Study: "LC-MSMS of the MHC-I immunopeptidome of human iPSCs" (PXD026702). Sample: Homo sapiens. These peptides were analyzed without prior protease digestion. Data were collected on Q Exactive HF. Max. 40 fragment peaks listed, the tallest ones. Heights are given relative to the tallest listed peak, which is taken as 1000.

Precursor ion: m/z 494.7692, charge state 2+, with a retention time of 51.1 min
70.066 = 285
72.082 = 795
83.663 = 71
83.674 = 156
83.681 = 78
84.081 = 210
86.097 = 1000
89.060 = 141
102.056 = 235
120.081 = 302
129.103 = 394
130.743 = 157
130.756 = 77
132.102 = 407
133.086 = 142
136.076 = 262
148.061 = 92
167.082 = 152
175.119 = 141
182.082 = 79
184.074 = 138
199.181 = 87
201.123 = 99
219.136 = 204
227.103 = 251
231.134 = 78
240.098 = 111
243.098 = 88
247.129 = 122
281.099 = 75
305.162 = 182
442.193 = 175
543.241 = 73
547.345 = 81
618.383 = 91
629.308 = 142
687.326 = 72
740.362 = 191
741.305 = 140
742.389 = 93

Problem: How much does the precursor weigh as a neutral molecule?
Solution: 987.524 Da, calculated as (m/z − 1.00728) × 2.

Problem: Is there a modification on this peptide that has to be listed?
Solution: Yes, namely acetylation on the N-terminus.

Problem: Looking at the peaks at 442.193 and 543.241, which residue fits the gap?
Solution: The match is threonine (T): gap 101.048, residue mass 101.048.

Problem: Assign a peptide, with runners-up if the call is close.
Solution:
1) (+42.01)-AEQATKSVL | 99%

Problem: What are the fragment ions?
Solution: y1+ +L (132.102), y5+ (547.345), y6+ +A (618.383), b2+ +(+42.01)-AE (243.098), b4+ +QA (442.193), b5+ +T (543.241), b7-H2O+ (740.362), imm. V (72.082), imm. K-NH3 (84.081), imm. L/I (86.097), imm. E (102.056)

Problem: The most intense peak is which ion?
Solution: You are looking at imm. L/I at m/z 86.097, which corresponds to the immonium ion of leucine or isoleucine.

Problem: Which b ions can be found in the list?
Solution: b2, b4 and b5.